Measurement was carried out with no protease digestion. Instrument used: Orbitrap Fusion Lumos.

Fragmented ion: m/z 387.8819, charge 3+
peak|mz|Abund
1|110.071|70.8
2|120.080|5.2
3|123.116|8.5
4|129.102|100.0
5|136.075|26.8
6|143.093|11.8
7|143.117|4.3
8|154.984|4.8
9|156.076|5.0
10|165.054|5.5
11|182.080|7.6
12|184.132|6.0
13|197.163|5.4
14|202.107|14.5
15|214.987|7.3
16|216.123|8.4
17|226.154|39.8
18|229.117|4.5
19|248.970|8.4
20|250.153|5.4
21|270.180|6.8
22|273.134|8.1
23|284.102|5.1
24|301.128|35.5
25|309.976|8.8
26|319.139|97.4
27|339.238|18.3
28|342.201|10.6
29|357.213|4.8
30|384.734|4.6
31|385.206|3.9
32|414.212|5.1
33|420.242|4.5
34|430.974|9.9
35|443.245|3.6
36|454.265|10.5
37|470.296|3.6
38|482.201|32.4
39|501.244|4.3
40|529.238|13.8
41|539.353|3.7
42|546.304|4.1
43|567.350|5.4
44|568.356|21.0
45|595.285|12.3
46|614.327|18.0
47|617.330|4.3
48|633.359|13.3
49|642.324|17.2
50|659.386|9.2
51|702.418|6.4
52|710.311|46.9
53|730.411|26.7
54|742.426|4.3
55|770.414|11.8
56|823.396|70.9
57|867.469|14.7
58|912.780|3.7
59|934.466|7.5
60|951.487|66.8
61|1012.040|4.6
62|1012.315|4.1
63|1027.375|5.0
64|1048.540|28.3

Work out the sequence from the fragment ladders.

The 3+ precursor ion, m/z 387.8819, has neutral mass 1160.624 Da.

y series | from C-terminus | start H2O + H+ (19.018):
y1 182.080: +163.062 = Y
y2 319.139: +137.059 = H
y3 482.201: +163.062 = Y
y4 595.285: +113.084 = L/I
y5 710.311: +115.026 = D
y6 823.396: +113.085 = L/I
y7 951.487: +128.091 = K
y8 1048.540: +97.053 = P
MH+ minus the last y ion: 113.09 = L/I

Series: b; read from: N-terminus; start: a proton (1.007):
b? 339.238: +338.231 = a stretch of undetermined residues
b? 567.350: +228.112 = possibly D + L/I, or E + V, or M + P (order not shown)

Spectrum assigned to IPKIDIYHY (calc. 1160.623 Da). Note that the steps do not separate L from I.

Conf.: very strong, 99%
Peaks accounted for: 110.07: H immonium | 136.08: Y immonium | 182.08: y1 | 226.15: internal-PK | 229.12: internal-ID | 301.13: y2-H2O | 319.14: y2 | 339.24: b3 | 342.20: internal-IDI | 357.21: internal-KID | 414.21: internal-IYH | 454.27: internal-PKID | 470.30: internal-KIDI | 482.20: y3 | 529.24: internal-DIYH | 539.35: a5 | 567.35: b5 | 595.29: y4 | 710.31: y5 | 730.41: internal-PKIDIY | 823.40: y6 | 934.47: y7-NH3 | 951.49: y7 | 1048.54: y8